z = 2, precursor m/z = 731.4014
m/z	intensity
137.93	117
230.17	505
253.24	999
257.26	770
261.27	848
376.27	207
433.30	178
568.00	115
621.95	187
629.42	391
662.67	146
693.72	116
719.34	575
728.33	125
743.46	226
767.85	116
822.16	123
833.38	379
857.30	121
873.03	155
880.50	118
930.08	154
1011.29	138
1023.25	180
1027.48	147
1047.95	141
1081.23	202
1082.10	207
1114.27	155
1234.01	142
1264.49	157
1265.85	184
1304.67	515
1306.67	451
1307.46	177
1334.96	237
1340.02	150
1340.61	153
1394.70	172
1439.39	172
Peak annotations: 230.17 is whole tag; 376.27 is y1; 433.30 is y2; 629.42 is y4; 719.34 is b5; 743.46 is y5; 833.38 is b6
Rank 1: (tmt)-STGEDNPVGK(tmt)
Estimated probability: 0.90
Chemical formula: C56[13C]8H106N14[15N]2O22; Calculated monoisotopic mass: 1460.7877 Da; Bond coverage: 4 of 9; Source protein: Leucine-rich repeat-containing protein 16 (MGAL_10B003826, A0A8B6BI20); Species: Mytilus galloprovincialis; Precursor neutral mass: 1460.788 Da

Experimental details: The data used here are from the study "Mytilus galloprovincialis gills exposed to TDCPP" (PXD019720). The sample material stems from Mytilus galloprovincialis. Experimental condition: run type: fraction series; material: gills; mixed conditions: control, solvent control (acetone) and TDCPP 10 µg/L at 7 and 28 days; extract: high pH reversed-phase peptide fraction; fraction: fraction 2. Digest: trypsin. Acquired on LTQ Orbitrap Elite.